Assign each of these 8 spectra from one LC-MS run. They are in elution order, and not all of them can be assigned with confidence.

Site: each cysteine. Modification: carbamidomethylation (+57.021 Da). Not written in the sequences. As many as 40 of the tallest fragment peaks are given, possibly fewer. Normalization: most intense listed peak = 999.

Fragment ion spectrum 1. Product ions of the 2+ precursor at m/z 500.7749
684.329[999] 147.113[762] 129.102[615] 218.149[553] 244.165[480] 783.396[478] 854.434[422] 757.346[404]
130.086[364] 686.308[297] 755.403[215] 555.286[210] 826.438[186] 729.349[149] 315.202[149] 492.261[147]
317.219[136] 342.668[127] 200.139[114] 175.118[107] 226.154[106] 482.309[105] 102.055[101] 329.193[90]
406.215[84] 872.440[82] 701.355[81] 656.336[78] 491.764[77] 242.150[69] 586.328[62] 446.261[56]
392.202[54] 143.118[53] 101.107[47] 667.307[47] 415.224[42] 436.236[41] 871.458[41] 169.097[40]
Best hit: RATPEEVAK (99%)
Peak annotations: [(684.329, "b6"), (147.113, "y1"), (129.102, "y1-H2O"), (218.149, "y2"), (783.396, "b7"), (854.434, "b8"), (130.086, "y1-NH3"), (755.403, "a7"), (555.286, "b5"), (826.438, "a8"), (492.261, "precursor-NH3++"), (317.219, "y3"), (342.668, "b6++"), (200.139, "y2-H2O"), (102.055, "immonium E"), (329.193, "b3"), (656.336, "a6"), (491.764, "precursor-H2O++"), (446.261, "y4"), (392.202, "b7++"), (101.107, "immonium K"), (667.307, "b6-NH3")]

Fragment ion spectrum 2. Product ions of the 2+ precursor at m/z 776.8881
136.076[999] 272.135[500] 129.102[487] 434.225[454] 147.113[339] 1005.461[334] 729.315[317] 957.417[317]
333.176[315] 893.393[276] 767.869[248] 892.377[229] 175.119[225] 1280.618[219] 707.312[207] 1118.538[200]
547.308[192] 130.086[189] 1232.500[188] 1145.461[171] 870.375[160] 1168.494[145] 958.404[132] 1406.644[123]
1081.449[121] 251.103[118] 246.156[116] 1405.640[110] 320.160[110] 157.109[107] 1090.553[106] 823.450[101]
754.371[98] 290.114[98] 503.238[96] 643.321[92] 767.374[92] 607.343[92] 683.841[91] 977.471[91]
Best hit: RDPGSTDYILTGEK as its M+1 isotope (99%)
Peak annotations: [(136.076, "immonium Y"), (272.135, "b2"), (129.102, "y1-H2O"), (434.225, "y4"), (147.113, "y1"), (1005.461, "b9"), (729.315, "b7"), (333.176, "y3"), (767.869, "precursor-NH3++"), (892.377, "b8"), (1118.538, "b10"), (547.308, "y5"), (130.086, "y1-NH3"), (1090.553, "a10"), (823.450, "y7"), (503.238, "b9++"), (767.374, "precursor-H2O++"), (977.471, "a9")]

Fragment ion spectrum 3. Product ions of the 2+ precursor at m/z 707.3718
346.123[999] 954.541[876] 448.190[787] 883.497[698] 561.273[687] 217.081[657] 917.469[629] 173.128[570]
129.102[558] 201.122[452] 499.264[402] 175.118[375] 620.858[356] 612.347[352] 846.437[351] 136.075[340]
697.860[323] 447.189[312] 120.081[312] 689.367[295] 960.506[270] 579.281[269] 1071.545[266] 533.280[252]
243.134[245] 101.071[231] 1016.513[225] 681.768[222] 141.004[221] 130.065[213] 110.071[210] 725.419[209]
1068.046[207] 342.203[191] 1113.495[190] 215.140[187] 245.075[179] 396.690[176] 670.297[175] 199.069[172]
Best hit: TDELASAIISHQK as its M+1 isotope (99%)
Peak annotations: [(346.123, "b3"), (954.541, "y9"), (883.497, "y8"), (217.081, "b2"), (129.102, "y1-H2O"), (499.264, "y4"), (612.347, "y5"), (697.860, "precursor-H2O++"), (101.071, "immonium Q"), (110.071, "immonium H"), (725.419, "y6"), (670.297, "b7-H2O"), (199.069, "b2-H2O")]

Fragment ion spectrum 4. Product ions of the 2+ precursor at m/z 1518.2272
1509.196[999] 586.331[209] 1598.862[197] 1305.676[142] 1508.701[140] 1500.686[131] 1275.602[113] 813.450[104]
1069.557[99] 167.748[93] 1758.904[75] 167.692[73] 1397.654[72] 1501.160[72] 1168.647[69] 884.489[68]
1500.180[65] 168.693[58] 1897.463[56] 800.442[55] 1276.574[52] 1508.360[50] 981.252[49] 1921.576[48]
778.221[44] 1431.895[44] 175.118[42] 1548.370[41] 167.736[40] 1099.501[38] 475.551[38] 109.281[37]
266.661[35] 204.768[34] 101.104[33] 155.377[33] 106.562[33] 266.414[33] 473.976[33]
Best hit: QLGADVSCSETQCPPVHVNAAGGLPGGTVR as its M+1 isotope (90%)
Peak annotations: [(1509.196, "precursor-NH3++"), (586.331, "y6"), (1598.862, "y17"), (1305.676, "y14"), (1508.701, "precursor-H2O++"), (1275.602, "y25++"), (813.450, "y9"), (1069.557, "y12"), (1758.904, "y18"), (1168.647, "y13"), (884.489, "y10"), (175.118, "y1")]

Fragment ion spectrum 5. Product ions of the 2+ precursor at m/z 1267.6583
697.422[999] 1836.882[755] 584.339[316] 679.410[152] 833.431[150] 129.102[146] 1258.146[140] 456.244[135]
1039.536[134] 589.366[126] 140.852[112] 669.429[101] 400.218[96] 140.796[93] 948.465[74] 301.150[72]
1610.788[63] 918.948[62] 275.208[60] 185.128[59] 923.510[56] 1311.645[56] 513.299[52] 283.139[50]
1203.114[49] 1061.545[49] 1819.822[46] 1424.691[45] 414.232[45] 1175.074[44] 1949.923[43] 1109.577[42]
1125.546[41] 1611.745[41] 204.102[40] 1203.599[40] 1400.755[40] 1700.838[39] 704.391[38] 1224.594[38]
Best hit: IAVGDKIPEGELSYIDEDNSLKK as its M+1 isotope (99%)
Peak annotations: [(697.422, "b7"), (1836.882, "y16"), (584.339, "b6"), (679.410, "b7-H2O"), (833.431, "y7"), (129.102, "y1-H2O"), (1258.146, "precursor-H2O++"), (456.244, "b5"), (1039.536, "y18++"), (589.366, "y5"), (669.429, "a7"), (400.218, "int(VGDK)"), (948.465, "y8"), (301.150, "int(GDK)"), (1610.788, "y14"), (918.948, "y16++"), (275.208, "y2"), (185.128, "b2"), (923.510, "b9"), (1311.645, "y11"), (1061.545, "y9"), (414.232, "int(GDKI)"), (1175.074, "y21++"), (1109.577, "b11"), (1125.546, "y20++"), (704.391, "y6"), (1224.594, "y10")]

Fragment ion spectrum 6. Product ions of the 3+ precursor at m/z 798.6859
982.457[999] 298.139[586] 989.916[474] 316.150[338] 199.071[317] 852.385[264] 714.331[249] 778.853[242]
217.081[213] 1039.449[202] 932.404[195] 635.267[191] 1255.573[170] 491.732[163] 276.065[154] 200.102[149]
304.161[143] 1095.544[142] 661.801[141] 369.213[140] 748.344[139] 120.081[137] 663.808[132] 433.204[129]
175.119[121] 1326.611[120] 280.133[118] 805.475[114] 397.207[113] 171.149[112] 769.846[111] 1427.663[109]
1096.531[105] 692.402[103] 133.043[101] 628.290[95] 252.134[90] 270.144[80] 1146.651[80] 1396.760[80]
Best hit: ESVVDCFETACLPHLSDEER as its M+1 isotope (99%)
Peak annotations: [(982.457, "y8"), (298.139, "b3-H2O"), (989.916, "y16++"), (316.150, "b3"), (199.071, "b2-H2O"), (852.385, "y14++"), (714.331, "y12++"), (778.853, "y13++"), (217.081, "b2"), (1039.449, "y17++"), (932.404, "y15++"), (635.267, "y5"), (1255.573, "y10"), (491.732, "y8++"), (276.065, "int(DC)"), (304.161, "y2"), (1095.544, "y9"), (748.344, "y6"), (120.081, "immonium F"), (663.808, "y11++"), (433.204, "y3"), (175.119, "y1"), (1326.611, "y11"), (397.207, "b4-H2O"), (769.846, "y13-H2O++"), (1427.663, "y12"), (133.043, "immonium C(cam)"), (628.290, "y10++")]

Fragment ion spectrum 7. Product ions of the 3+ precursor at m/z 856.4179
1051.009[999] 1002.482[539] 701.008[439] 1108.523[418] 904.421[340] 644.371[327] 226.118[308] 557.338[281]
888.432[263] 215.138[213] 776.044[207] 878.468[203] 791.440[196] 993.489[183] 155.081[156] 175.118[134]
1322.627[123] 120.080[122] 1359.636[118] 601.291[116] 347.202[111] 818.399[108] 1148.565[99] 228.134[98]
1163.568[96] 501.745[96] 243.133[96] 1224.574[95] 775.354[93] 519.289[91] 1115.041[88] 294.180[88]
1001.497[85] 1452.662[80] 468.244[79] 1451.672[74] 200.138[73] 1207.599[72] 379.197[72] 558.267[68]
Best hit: SDREISSLNIEDVDDSFSPIATR as its M+1 isotope (99%)
Peak annotations: [(1002.482, "b9"), (1108.523, "y10"), (644.371, "y6"), (557.338, "y5"), (888.432, "b8"), (215.138, "int(EI-CO)"), (878.468, "y8"), (791.440, "y7"), (993.489, "y9"), (175.118, "y1"), (1322.627, "y12"), (120.080, "immonium F"), (1359.636, "b12"), (601.291, "b5"), (347.202, "y3"), (228.134, "int(LN)"), (501.745, "b9++"), (243.133, "int(EI)"), (775.354, "b7"), (1451.672, "y13"), (200.138, "int(LN-CO)"), (1207.599, "y11")]

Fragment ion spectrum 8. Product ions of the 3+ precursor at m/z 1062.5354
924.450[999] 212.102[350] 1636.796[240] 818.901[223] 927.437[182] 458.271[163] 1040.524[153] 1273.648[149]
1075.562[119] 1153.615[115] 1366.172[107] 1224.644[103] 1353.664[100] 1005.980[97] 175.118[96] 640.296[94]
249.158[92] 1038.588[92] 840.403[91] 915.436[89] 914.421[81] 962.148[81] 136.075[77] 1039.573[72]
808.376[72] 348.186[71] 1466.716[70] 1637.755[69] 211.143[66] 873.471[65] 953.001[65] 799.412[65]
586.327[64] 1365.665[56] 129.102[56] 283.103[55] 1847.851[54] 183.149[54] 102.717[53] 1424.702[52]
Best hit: NQALLQMQDIPSAISVM[Oxidation]QYYSTVQPSVR as its M+2 isotope (55%)
Peak annotations: [(458.271, "y4"), (1040.524, "precursor-CH4SO+++"), (175.118, "y1"), (136.075, "immonium Y"), (873.471, "y8"), (799.412, "b7"), (586.327, "y5")]

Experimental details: Sampled organism(s): Marchantia polymorpha. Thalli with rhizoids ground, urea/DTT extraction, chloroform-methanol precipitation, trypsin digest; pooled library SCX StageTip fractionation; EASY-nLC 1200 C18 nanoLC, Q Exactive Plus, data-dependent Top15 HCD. The protease here was trypsin. Instrument = Q Exactive Plus; fragmentation = HCD.